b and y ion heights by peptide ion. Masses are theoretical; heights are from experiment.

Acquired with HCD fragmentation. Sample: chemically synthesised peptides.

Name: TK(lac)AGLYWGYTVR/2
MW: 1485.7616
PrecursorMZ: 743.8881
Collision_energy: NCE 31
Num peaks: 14
175.119 999 y(1)
302.171 490 b(2)
373.208 164 b(3)
391.203 5 y(6)++
430.230 57 b(4)
543.314 28 b(5)
593.306 10 y(10)++
595.320 143 y(5)
781.399 178 y(6)
944.462 117 y(7)
1057.547 30 y(8)
1114.568 259 y(9)
1185.605 446 y(10)
1385.721 8 y(11)

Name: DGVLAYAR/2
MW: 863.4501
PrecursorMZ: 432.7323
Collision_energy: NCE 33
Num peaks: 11
173.056 165 b(2)
175.119 350 y(1)
246.156 54 y(2)
272.124 210 b(3)
375.219 5 y(7)++
385.208 10 b(4)
409.219 226 y(3)
480.257 661 y(4)
593.341 999 y(5)
692.409 39 y(6)
749.430 12 y(7)

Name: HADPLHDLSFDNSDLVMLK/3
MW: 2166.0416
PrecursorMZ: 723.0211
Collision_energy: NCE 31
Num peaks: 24
147.113 398 y(1)
209.103 338 b(2)
260.197 141 y(2)
324.130 340 b(3)
336.167 176 b(6)++
391.237 99 y(3)
393.680 999 b(7)++
403.228 30 y(7)++
450.222 212 b(8)++
490.306 184 y(4)
534.267 201 b(5)
567.272 16 b(10)++
603.390 71 y(5)
681.807 20 b(12)++
718.417 33 y(6)
782.837 347 b(14)++
786.353 21 b(7)
888.913 99 b(16)++
919.492 82 y(8)
986.469 35 b(9)
1034.519 195 y(9)
1268.619 113 y(11)
1362.607 29 b(12)
1381.703 23 y(12)

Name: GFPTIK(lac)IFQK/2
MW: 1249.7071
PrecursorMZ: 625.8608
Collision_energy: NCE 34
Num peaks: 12
147.113 389 y(1)
205.097 219 b(2)
275.171 204 y(2)
415.245 724 b(7)++
422.240 706 y(3)
424.766 68 y(6)++
523.816 914 y(8)++
535.324 518 y(4)
735.440 901 y(5)
848.524 995 y(6)
949.572 999 y(7)
1046.625 673 y(8)

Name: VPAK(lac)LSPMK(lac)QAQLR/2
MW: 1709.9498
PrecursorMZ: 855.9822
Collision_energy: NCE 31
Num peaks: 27
175.119 810 y(1)
197.128 246 b(2)
268.166 73 b(3)
288.203 8 y(2)
383.229 8 b(7)++
416.262 21 y(3)
468.282 500 b(4)
487.299 84 y(4)
522.287 42 y(8)++
565.803 31 y(9)++
581.366 140 b(5)
615.357 77 y(5)
668.398 116 b(6)
712.384 43 b(12)++
722.403 30 y(11)++
806.448 322 y(13)++
815.473 101 y(6)
896.491 21 b(8)
946.514 43 y(7)
1043.567 999 y(8)
1096.607 116 b(9)
1130.599 670 y(9)
1224.666 12 b(10)
1243.683 344 y(10)
1443.799 109 y(11)
1514.836 150 y(12)
1611.889 7 y(13)

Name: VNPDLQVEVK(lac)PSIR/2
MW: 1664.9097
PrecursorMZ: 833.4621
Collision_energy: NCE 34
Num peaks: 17
175.119 314 y(1)
214.119 280 b(2)
288.203 42 y(2)
426.198 60 b(4)
472.288 689 y(4)
539.282 48 b(5)
667.341 64 b(6)
672.404 385 y(5)
726.906 113 y(12)++
766.409 36 b(7)
771.472 469 y(6)
900.515 983 y(7)
999.583 999 y(8)
1127.642 617 y(9)
1240.726 268 y(10)
1355.753 121 y(11)
1452.806 298 y(12)

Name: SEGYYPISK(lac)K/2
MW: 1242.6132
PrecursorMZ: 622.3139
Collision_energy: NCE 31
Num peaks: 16
147.113 924 y(1)
217.082 685 b(2)
274.103 512 b(3)
322.703 60 y(5)++
347.229 114 y(2)
404.234 64 y(6)++
434.261 233 y(3)
437.167 65 b(4)
547.345 93 y(4)
578.798 39 y(9)++
644.398 999 y(5)
697.283 30 b(6)
807.461 349 y(6)
810.367 26 b(7)
970.524 66 y(7)
1027.546 279 y(8)

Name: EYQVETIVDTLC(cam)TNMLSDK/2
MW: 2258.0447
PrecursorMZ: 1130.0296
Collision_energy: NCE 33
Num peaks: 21
147.113 62 y(1)
262.140 76 y(2)
293.113 72 b(2)
349.172 161 y(3)
421.172 999 b(3)
462.256 109 y(4)
520.240 125 b(4)
593.296 154 y(5)
649.283 42 b(5)
649.292 42 y(11)++
750.330 41 b(6)
808.387 97 y(7)
863.415 44 b(7)
968.418 216 y(8)
1081.502 94 y(9)
1182.549 994 y(10)
1297.576 197 y(11)
1396.645 277 y(12)
1509.729 70 y(13)
1610.776 70 y(14)
1739.819 54 y(15)

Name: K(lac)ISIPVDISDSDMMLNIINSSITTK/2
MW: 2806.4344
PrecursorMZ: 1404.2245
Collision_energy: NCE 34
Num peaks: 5
314.207 801 b(2)
349.208 194 y(3)
401.239 999 b(3)
636.356 201 y(6)
863.483 288 y(8)

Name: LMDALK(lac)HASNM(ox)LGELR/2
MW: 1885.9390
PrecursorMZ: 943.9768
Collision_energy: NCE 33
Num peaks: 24
175.119 516 y(1)
245.132 165 b(2)
288.203 599 y(2)
360.159 749 b(3)
417.246 109 y(3)
431.196 794 b(4)
474.267 199 y(4)
544.280 275 b(5)
572.282 224 y(10)++
587.351 197 y(5)
672.340 179 y(11)++
734.387 76 y(6)
744.396 219 b(6)
764.401 144 y(13)++
821.914 181 y(14)++
848.429 184 y(7)
881.455 418 b(7)
887.435 257 y(15)++
935.461 603 y(8)
952.492 201 b(8)
1006.499 722 y(9)
1143.557 999 y(10)
1300.602 72 b(11)
1343.674 416 y(11)

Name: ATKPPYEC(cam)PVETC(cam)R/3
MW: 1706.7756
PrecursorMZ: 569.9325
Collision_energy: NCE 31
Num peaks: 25
173.092 356 b(2)
175.119 876 y(1)
301.187 239 b(3)
332.658 125 y(5)++
335.150 75 y(2)
381.184 524 y(6)++
394.203 25 b(7)++
398.240 42 b(4)
436.197 170 y(3)
461.199 135 y(7)++
525.721 80 y(8)++
565.240 711 y(4)
572.279 100 b(10)++
607.252 14 y(9)++
655.779 91 y(10)++
658.356 33 b(6)
664.308 727 y(5)
704.305 408 y(11)++
761.361 999 y(6)
768.353 85 y(12)++
787.398 386 b(7)
818.877 49 y(13)++
921.392 193 y(7)
947.429 281 b(8)
1050.434 13 y(8)